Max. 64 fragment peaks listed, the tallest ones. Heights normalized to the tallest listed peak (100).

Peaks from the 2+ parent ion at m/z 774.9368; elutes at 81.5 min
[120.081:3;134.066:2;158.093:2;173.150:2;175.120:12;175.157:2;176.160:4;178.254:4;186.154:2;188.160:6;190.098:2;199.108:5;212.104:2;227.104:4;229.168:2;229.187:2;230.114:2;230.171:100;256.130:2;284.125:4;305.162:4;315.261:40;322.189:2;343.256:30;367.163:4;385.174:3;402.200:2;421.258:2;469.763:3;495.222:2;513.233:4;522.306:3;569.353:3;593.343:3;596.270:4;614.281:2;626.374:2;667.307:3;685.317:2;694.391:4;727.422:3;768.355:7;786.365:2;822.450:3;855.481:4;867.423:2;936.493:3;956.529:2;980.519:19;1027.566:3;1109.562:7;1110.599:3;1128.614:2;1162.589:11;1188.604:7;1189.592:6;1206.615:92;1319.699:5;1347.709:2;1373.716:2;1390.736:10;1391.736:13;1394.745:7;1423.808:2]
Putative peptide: [+229.1629]-IPEGTQTATVFR
Certainty: 99%
Alternative assignments: none close
Molecular formula: C66[13C]4H114N17[15N]O21
Mass error: +5.2 ppm
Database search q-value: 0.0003
Source protein: Chaperone protein DnaJ (dnaJ, B8FUN3)
Organism: Desulfitobacterium hafniense
Interpreted peaks: 120.081 imm(F) | 158.093 y1-NH3+ | 175.120 y1+ | 199.108 int(PE-CO) | 212.104 int(TQ-H2O) | 227.104 int(PE) | 230.114 int(TQ) | 230.171 intact tag | 284.125 int(PEG) | 305.162 y2-NH3+ | 315.261 a1+ | 322.189 y2+ | 343.256 b1+ | 385.174 int(PEGT) | 402.200 int(TQTA) | 421.258 y3+ | 513.233 int(PEGTQ) | 522.306 y4+ | 569.353 b3+ | 593.343 y5+ | 614.281 int(PEGTQT) | 626.374 b4+ | 694.391 y6+ | 727.422 b5+ | 822.450 y7+ | 855.481 b6+ | 956.529 b7+ | 980.519 y9+ | 1027.566 b8+ | 1109.562 y10+ | 1110.599 b9-H2O+ | 1128.614 b9+ | 1188.604 y11-H2O+ | 1189.592 y11-NH3+ | 1206.615 y11+

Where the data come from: The analysed material came from Desulfitobacterium hafniense DCB-2. Cleavage enzyme: trypsin. Measured on Orbitrap Fusion Lumos (HCD).